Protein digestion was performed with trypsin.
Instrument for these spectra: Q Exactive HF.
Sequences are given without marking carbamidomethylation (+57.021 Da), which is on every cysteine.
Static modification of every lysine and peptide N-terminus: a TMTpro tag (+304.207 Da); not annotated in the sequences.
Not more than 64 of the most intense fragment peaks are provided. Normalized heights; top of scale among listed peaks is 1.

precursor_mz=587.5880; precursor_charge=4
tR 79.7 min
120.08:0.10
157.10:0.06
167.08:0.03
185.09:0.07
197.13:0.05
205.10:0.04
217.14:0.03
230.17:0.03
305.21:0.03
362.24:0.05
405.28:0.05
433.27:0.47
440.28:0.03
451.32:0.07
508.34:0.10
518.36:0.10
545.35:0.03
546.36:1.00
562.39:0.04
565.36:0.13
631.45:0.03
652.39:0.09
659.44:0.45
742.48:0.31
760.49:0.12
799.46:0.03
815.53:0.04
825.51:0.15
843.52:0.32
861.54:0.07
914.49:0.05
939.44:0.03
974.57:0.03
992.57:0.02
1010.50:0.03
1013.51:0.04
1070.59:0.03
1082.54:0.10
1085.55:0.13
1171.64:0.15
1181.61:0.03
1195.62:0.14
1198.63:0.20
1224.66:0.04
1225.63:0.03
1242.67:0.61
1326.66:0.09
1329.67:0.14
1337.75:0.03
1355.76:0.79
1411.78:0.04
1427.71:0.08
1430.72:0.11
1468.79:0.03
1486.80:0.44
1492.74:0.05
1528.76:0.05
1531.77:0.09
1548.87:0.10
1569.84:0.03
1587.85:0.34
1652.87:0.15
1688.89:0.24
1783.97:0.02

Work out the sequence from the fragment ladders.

With m/z 587.5880 and charge 4+, the precursor has a neutral mass of 2346.323 Da.

Starting from water plus a proton (19.018), the y series reads from the C-terminus:
y1 451.32: +432.30 = K(+304.21)
y2 508.34: +57.02 = G
y3 565.36: +57.02 = G
y4 652.39: +87.03 = S
y5 799.46: +147.07 = F
y6 914.49: +115.03 = possibly D
y7 1070.59: +156.10 = R
y8 1171.64: +101.05 = T
y9 1242.67: +71.03 = A
y10 1355.76: +113.09 = L/I
y11 1486.80: +131.04 = M
y12 1587.85: +101.05 = T
y13 1688.89: +101.04 = T
MH+ minus the last y ion: 658.44 = an unassigned stretch

We read the b series from the N-terminus, starting from a proton (1.007):
b1 362.24: +361.23 = G with the terminal +304.21
b2 433.27: +71.03 = A
b3 546.36: +113.09 = L/I
b4 659.44: +113.08 = L/I
b5 760.49: +101.05 = T
b6 861.54: +101.05 = T
b7 992.57: +131.03 = M
b 1548.87: +556.30 = an unassigned stretch

Putting the steps together: GALLTTMLATR<gap 115.03>FSGGK. This is not a full sequence. L = Leu or Ile.

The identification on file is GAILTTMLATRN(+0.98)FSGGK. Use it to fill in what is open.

115.03 Da is N(+0.98), whose residues add up to 115.027.
Whole peptide: calculated 2346.323 Da, measured 2346.323.

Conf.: 0.99
Ions assigned: 120.08 -> imm F | 305.21 -> cleaved tag | 362.24 -> b1 | 405.28 -> a2 | 433.27 -> b2 | 451.32 -> y1 | 508.34 -> y2 | 518.36 -> a3 | 546.36 -> b3 | 565.36 -> y3 | 631.45 -> a4 | 652.39 -> y4 | 659.44 -> b4 | 742.48 -> b5-18 | 760.49 -> b5 | 799.46 -> y5 | 843.52 -> b6-18 | 861.54 -> b6 | 914.49 -> y6 | 974.57 -> b7-18 | 992.57 -> b7 | 1070.59 -> y7 | 1171.64 -> y8 | 1224.66 -> y9-18 | 1242.67 -> y9 | 1337.75 -> y10-18 | 1355.76 -> y10 | 1468.79 -> y11-18 | 1486.80 -> y11 | 1548.87 -> b12 | 1569.84 -> y12-18 | 1587.85 -> y12 | 1688.89 -> y13 | 1783.97 -> y14-18